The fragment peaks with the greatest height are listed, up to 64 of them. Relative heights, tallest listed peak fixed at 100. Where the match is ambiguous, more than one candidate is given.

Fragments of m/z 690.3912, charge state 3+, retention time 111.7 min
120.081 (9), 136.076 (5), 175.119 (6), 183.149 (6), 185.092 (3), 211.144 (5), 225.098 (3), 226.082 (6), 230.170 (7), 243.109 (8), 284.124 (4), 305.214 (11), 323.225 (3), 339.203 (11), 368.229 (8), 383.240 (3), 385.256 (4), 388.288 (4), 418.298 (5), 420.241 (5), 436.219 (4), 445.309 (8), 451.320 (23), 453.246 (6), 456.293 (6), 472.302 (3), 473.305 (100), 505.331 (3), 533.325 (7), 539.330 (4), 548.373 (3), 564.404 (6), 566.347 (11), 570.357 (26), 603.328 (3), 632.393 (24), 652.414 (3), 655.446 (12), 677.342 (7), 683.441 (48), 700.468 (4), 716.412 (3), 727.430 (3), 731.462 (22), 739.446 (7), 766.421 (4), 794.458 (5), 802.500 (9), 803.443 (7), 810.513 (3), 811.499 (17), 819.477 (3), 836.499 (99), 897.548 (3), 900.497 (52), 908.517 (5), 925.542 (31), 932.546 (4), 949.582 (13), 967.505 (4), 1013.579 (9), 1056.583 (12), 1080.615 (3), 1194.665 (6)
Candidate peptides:
1. [TMTpro]-PAPLQNMLPSLM[Oxidation]APLR	99%
PTMs: a TMTpro tag on the N-terminus and oxidation on M12
Chemical formula: C86[13C]7H158N22[15N]2O24S2
Calculated mass: 2068.1498 Da
Explained intensity: 72%
Bonds covered: 13 of 15
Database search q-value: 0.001
Organism: Mus musculus
Explained peaks: 175.12 [y1], 183.15 [internal PL-CO], 185.09 [internal PS], 211.14 [internal PL], 243.11 [internal QN], 305.21 [tag ion], 339.20 [internal PLQ], 368.23 [y3-NH3], 385.26 [y3], 445.31 [a2], 453.25 [internal PLQN], 456.29 [y4], 473.31 [b2], 539.33 [y5-CH4SO], 570.36 [b3], 603.33 [y5], 652.41 [y6-CH4SO], 655.45 [a4], 683.44 [b4], 716.41 [y6], 739.45 [y7-CH4SO], 803.44 [y7], 811.50 [b5], 836.50 [y8-CH4SO], 897.55 [a6], 900.50 [y8], 908.52 [b6-NH3], 925.54 [b6], 949.58 [y9-CH4SO], 1013.58 [y9], 1056.58 [b7], 1194.67 [y11-CH4SO]

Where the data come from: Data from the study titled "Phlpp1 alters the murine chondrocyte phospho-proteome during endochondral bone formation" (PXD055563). The analysed material came from Mus musculus. Conditions of this sample: material: chondrocytes; extract: total protein (unenriched); fraction: 07. Digestion was done with trypsin. Instrument used: Orbitrap Fusion Lumos.